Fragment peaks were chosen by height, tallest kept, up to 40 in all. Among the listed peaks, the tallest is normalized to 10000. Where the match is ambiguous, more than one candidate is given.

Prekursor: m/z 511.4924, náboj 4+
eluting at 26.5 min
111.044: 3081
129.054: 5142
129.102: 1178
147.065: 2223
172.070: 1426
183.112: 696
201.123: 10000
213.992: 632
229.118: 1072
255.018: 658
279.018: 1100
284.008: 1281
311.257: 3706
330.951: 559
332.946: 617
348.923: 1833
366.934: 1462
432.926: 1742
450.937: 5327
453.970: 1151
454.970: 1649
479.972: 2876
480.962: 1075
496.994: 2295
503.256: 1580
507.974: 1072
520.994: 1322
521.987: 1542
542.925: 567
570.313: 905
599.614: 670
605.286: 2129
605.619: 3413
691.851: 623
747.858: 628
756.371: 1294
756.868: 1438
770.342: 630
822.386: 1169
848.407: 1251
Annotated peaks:
770.342 y6
570.313 y9^2 +KKL
756.868 y12^2 +EEN[Deamidated]
822.386 y13^2 +M
605.619 y15^3 +GN
229.118 b2 +DL
129.102 y1-H2O
747.858 y12-H2O^2
201.123 a2
Sequences that fit:
#1 DLGNMEEN[Deamidated]KKLEENNHK - tentative, 60%
#2 DLGN[Deamidated]MEENKKLEENNHK - doubtful, 20%
#3 DLGNMEENKKLEENNHK via the M+1 peak - doubtful, 10%
Protein: CD166 antigen (ALCAM, Q13740) | Position in protein: 564-580 | Species: Homo sapiens | Precursor neutral mass: 2041.940 Da

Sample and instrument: The sample comes from Homo sapiens. Cleaved with trypsin. Spectra were acquired by HCD fragmentation.